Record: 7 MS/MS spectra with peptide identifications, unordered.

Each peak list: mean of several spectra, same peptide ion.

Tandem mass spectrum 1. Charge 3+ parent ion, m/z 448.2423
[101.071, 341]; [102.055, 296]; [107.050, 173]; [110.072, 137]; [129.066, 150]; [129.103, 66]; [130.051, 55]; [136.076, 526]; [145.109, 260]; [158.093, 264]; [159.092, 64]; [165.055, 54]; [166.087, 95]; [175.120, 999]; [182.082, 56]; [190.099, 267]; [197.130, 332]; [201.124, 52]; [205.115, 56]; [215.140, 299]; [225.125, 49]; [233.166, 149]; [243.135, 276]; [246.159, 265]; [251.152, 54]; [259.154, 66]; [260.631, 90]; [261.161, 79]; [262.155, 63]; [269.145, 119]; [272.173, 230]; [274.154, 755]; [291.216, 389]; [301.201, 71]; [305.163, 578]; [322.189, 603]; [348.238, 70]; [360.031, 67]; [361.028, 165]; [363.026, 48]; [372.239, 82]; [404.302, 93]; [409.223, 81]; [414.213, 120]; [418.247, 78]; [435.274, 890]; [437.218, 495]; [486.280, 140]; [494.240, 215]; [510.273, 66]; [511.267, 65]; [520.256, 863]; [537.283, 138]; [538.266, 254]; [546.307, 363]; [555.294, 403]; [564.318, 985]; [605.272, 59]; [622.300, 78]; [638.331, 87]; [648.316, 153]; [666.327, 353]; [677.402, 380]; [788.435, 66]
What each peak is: [(101.071, "immonium Q"), (102.055, "immonium E"), (136.076, "immonium Y"), (145.109, "whole tag"), (158.093, "y1-NH3"), (175.120, "y1"), (215.140, "int LE-CO"), (225.125, "int LE-H2O"), (233.166, "int IF-CO"), (243.135, "int LE"), (246.159, "a1"), (261.161, "int IF"), (274.154, "b1"), (305.163, "y2-NH3"), (322.189, "y2"), (409.223, "a2"), (418.247, "y3-NH3"), (435.274, "y3"), (437.218, "b2"), (510.273, "a3"), (520.256, "b3-H2O"), (538.266, "b3"), (546.307, "y4-H2O"), (564.318, "y4"), (638.331, "a4"), (648.316, "b4-H2O"), (666.327, "b4"), (677.402, "y5"), (788.435, "y6-NH3")]
Best hit: (+144.10)-EYTQLEIFR (0.99)

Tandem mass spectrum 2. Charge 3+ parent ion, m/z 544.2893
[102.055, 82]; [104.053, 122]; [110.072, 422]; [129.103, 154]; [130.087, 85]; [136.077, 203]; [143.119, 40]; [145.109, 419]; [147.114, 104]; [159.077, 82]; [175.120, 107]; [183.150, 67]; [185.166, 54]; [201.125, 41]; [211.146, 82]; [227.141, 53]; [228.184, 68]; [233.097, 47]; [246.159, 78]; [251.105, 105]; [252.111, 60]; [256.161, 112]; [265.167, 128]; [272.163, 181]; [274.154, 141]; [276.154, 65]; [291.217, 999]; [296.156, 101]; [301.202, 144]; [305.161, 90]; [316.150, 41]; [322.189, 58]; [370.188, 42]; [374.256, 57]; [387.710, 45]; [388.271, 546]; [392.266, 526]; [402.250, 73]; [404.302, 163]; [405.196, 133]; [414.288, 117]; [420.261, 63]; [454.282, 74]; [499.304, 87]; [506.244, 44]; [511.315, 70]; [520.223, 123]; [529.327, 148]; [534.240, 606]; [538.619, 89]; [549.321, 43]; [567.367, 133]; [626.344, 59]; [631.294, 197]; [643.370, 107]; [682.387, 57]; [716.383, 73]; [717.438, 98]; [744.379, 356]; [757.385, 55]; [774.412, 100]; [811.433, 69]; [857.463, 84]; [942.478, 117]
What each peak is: [(102.055, "immonium E"), (104.053, "immonium M"), (110.072, "immonium H"), (145.109, "whole tag"), (183.150, "int PL-CO"), (211.146, "int PL"), (246.159, "a1"), (252.111, "int NH"), (256.161, "y3-H2O^2+"), (265.167, "y3^2+"), (274.154, "b1"), (291.217, "y1"), (322.189, "y4^2+"), (374.256, "y2-H2O"), (387.710, "y5^2+"), (392.266, "y2"), (405.196, "b2"), (506.244, "a3"), (511.315, "y3-H2O"), (529.327, "y3"), (534.240, "b3"), (538.619, "parent-NH3^3+"), (549.321, "y8^2+"), (626.344, "y4-NH3"), (631.294, "b4"), (643.370, "y4"), (716.383, "a5"), (744.379, "b5"), (757.385, "y5-NH3"), (774.412, "y5"), (857.463, "b6")]
Best hit: (+144.10)-EMEPLIMNHTK(+144.10) (0.99)

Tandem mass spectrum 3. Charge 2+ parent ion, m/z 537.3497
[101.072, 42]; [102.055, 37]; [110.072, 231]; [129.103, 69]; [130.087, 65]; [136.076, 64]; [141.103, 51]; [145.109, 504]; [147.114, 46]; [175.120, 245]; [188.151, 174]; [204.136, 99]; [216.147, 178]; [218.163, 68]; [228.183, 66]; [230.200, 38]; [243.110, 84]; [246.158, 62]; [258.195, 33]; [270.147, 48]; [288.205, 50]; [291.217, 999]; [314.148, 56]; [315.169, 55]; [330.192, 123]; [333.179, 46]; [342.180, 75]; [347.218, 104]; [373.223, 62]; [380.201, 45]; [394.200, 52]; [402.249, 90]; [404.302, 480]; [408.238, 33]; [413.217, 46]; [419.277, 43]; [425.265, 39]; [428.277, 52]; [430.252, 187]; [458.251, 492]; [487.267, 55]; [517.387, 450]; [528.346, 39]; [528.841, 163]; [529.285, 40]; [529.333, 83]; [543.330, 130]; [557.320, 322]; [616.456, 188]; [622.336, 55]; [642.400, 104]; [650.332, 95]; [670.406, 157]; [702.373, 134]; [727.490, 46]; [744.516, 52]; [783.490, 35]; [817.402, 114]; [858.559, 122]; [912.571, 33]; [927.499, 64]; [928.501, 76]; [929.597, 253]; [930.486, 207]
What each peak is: [(101.072, "immonium Q"), (145.109, "whole tag"), (188.151, "a1"), (216.147, "b1"), (243.110, "int NQ"), (291.217, "y1"), (330.192, "b2"), (342.180, "int NQV"), (404.302, "y2"), (430.252, "a3"), (458.251, "b3"), (517.387, "y3"), (528.346, "parent-H2O^2+"), (528.841, "parent-NH3^2+"), (529.333, "a4"), (557.320, "b4"), (616.456, "y4"), (670.406, "b5"), (727.490, "y5-NH3"), (744.516, "y5"), (783.490, "b6"), (858.559, "y6")]
Best hit: (+144.10)-ANQVLLK(+144.10) (0.99)

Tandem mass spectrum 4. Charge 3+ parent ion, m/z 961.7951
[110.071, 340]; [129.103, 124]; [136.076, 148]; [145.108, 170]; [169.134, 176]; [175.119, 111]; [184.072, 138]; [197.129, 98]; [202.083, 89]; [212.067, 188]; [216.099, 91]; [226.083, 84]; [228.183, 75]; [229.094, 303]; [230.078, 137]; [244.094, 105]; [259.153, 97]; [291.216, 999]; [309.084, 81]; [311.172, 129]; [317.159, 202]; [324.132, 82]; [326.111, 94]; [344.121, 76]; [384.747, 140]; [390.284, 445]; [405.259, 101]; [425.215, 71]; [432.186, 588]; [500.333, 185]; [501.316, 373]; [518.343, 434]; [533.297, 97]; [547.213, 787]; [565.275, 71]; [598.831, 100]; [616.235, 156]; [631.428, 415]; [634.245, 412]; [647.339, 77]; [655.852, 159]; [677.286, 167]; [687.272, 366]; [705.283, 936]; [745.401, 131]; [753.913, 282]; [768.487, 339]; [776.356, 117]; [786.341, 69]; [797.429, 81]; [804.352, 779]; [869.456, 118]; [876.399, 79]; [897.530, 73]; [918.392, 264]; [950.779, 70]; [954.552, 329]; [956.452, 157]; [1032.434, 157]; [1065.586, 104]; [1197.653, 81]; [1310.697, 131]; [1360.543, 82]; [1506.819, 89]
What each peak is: [(110.071, "immonium H"), (145.108, "whole tag"), (169.134, "int PV-CO"), (197.129, "int PV"), (229.094, "int NN"), (291.216, "y1"), (311.172, "int PVN"), (317.159, "b2"), (324.132, "int GEH"), (384.747, "y5^2+"), (390.284, "y2"), (425.215, "int PVNN"), (432.186, "b3"), (500.333, "y3-H2O"), (501.316, "y3-NH3"), (518.343, "y3"), (533.297, "y8-NH3^2+"), (547.213, "b4"), (598.831, "y9^2+"), (616.235, "b5-H2O"), (631.428, "y4"), (634.245, "b5"), (647.339, "y10-NH3^2+"), (655.852, "y10^2+"), (677.286, "a6"), (687.272, "b6-H2O"), (705.283, "b6"), (745.401, "y12-NH3^2+"), (753.913, "y12^2+"), (768.487, "y5"), (776.356, "a7"), (786.341, "b7-H2O"), (797.429, "y13^2+"), (804.352, "b7"), (869.456, "y15^2+"), (897.530, "y6"), (918.392, "b8"), (954.552, "y7"), (1032.434, "b9"), (1065.586, "y8-NH3"), (1310.697, "y10"), (1360.543, "b13-NH3"), (1506.819, "y12")]
Best hit: (+144.10)-GDDDSAVNNNGSSPVNNQGEHIQVK(+144.10) (0.99)

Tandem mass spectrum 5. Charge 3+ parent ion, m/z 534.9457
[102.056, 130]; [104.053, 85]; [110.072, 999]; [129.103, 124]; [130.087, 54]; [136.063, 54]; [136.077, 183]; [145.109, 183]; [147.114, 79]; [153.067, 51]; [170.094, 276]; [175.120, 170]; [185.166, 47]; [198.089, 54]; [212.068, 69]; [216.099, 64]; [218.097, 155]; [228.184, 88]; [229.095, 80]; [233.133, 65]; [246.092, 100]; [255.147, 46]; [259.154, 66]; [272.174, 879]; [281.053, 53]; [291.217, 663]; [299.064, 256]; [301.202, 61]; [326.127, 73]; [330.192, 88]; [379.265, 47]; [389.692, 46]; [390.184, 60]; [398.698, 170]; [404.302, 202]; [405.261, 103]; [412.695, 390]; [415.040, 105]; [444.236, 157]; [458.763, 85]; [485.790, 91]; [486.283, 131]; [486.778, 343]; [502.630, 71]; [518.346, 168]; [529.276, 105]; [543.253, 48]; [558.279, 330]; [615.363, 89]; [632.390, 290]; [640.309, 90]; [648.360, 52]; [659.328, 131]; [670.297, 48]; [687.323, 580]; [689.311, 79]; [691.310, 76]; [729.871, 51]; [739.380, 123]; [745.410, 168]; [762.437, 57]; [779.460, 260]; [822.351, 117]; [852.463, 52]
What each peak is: [(102.056, "immonium E"), (110.072, "immonium H"), (145.109, "whole tag"), (229.095, "int NN"), (259.154, "b2"), (291.217, "y1"), (330.192, "b3"), (404.302, "y2"), (412.695, "b7^2+"), (444.236, "b4"), (458.763, "y6^2+"), (518.346, "y3"), (529.276, "parent-NH3^3+"), (543.253, "b9^2+"), (558.279, "b5"), (615.363, "y4-NH3"), (632.390, "y4"), (659.328, "a6"), (670.297, "b6-NH3"), (687.323, "b6"), (762.437, "y5-NH3"), (779.460, "y5")]
Best hit: (+144.10)-GGANNEHFNNLK(+144.10) (0.99)

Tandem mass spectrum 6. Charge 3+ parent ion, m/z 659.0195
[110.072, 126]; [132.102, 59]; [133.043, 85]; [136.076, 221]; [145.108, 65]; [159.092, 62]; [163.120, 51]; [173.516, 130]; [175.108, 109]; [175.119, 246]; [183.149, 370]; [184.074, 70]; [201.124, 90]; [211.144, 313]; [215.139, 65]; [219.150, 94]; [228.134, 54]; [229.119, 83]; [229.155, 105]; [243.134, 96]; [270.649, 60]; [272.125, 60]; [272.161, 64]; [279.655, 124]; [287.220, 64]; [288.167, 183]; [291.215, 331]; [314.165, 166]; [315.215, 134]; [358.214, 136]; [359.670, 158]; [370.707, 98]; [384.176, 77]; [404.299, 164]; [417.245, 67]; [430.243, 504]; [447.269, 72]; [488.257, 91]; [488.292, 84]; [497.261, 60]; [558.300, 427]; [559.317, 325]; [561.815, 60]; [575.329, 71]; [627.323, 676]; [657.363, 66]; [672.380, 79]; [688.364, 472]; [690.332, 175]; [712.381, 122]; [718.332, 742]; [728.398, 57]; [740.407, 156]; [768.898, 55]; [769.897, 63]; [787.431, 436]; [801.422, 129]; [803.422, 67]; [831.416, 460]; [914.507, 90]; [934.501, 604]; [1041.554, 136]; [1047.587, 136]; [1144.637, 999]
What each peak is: [(133.043, "immonium C(cam)"), (145.108, "whole tag"), (175.119, "y1"), (183.149, "int IP-CO"), (201.124, "int ID-CO"), (211.144, "int IP"), (215.139, "int LE-CO"), (229.119, "int ID"), (243.134, "int LE"), (272.125, "int EAA"), (287.220, "a2"), (315.215, "b2"), (358.214, "int PLF"), (417.245, "y3"), (430.243, "b3"), (558.300, "b4"), (559.317, "y5"), (657.363, "int PLFVEA"), (688.364, "y6"), (690.332, "a5"), (718.332, "b5"), (787.431, "y7"), (803.422, "a6"), (831.416, "b6"), (934.501, "y8"), (1041.554, "b8"), (1047.587, "y9"), (1144.637, "y10")]
Best hit: (+144.10)-GIDQC(+57.02)IPLFVEAALER (0.99)

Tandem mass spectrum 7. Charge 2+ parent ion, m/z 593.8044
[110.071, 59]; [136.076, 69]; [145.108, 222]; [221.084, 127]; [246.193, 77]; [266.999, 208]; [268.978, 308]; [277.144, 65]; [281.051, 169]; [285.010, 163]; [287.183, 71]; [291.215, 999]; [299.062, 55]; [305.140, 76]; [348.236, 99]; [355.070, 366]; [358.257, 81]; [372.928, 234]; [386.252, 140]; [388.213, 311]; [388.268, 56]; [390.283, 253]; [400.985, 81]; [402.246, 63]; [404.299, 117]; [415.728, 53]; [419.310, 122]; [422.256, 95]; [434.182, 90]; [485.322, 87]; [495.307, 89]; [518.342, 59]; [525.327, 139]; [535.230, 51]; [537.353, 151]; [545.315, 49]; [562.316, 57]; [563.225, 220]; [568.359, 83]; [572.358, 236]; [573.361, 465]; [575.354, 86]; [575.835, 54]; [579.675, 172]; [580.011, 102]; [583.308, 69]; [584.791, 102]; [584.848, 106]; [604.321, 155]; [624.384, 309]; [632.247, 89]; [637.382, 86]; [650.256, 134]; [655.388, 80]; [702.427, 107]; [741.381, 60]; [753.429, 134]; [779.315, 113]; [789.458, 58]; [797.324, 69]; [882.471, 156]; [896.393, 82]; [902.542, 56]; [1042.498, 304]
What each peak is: [(145.108, "whole tag"), (277.144, "a1"), (291.215, "y1"), (305.140, "b1"), (390.283, "y2"), (434.182, "b2"), (535.230, "a3"), (537.353, "y3"), (563.225, "b3"), (624.384, "y4"), (632.247, "b4-H2O"), (650.256, "b4"), (753.429, "y5"), (779.315, "b5-H2O"), (797.324, "b5"), (882.471, "y6"), (896.393, "b6")]
Best hit: (+144.10)-C(+57.02)EESFVK(+144.10) (0.99)

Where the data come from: The analysed material came from Plasmodium falciparum. Fragmentation was carried out by HCD.